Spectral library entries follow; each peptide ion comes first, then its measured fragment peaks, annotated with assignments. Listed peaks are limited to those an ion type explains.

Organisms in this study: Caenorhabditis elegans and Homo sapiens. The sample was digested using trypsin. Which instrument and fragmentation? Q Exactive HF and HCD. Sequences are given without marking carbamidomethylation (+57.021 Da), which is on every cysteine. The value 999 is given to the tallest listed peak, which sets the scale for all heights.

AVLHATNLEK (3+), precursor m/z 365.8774
84.04	58	immonium E-H2O
84.08	249	immonium K-NH3
86.10	999	immonium L/I
87.06	48	immonium N
102.06	125	immonium E
110.07	256	immonium H
129.10	343	y1-H2O
130.09	254	y1-NH3
143.12	602	a2
147.11	432	y1
171.11	147	b2
200.14	38	internal NL-CO
209.10	44	internal HA
215.14	77	internal LE-CO
223.16	75	internal LH-CO
228.13	66	internal NL
243.13	43	internal LE
251.15	172	internal LH
258.15	75	y2-H2O
276.15	56	y2
287.14	39	internal ATN
322.19	37	internal LHA
350.22	29	internal VLH
357.17	41	internal NLE
389.24	38	y3
406.72	260	y7++
463.26	41	y8++
604.33	47	y5
675.37	114	y6
812.42	34	y7
How sure: 99%

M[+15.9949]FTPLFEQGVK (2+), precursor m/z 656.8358
101.07	125	immonium Q
102.06	123	immonium E
104.05	139	immonium M
120.08	616	immonium F
129.10	314	y1-H2O
130.09	207	y1-NH3
147.11	393	y1
183.15	230	internal PL-CO
211.14	242	internal PL
231.11	571	b2-CH4SO
249.12	90	internal FT
267.12	671	a2
295.11	999	b2
303.20	101	y3
332.16	270	b3-CH4SO
358.21	89	internal PLF
396.16	250	b3
414.23	122	y4-NH3
431.26	195	y4
459.26	195	y8++
487.25	102	internal PLFE
560.30	189	y5
615.32	81	internal PLFEQ
707.37	329	y6
820.46	147	y7
917.51	846	y8
1018.55	198	y9
How sure: 99%

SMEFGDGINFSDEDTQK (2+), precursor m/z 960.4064
147.11	988	y1
191.08	954	a2
219.08	999	b2
258.14	191	y2-NH3
320.13	164	a3
348.12	582	b3
376.22	349	y3
377.14	160	internal FGDG
491.25	314	y4
620.29	305	y5
735.31	195	y6
822.35	425	y7
969.41	276	y8
1066.42	208	y9-NH3
1083.47	633	y9
1196.55	257	y10
1253.57	448	y11
1368.60	205	y12
1425.60	356	y13
How sure: 99%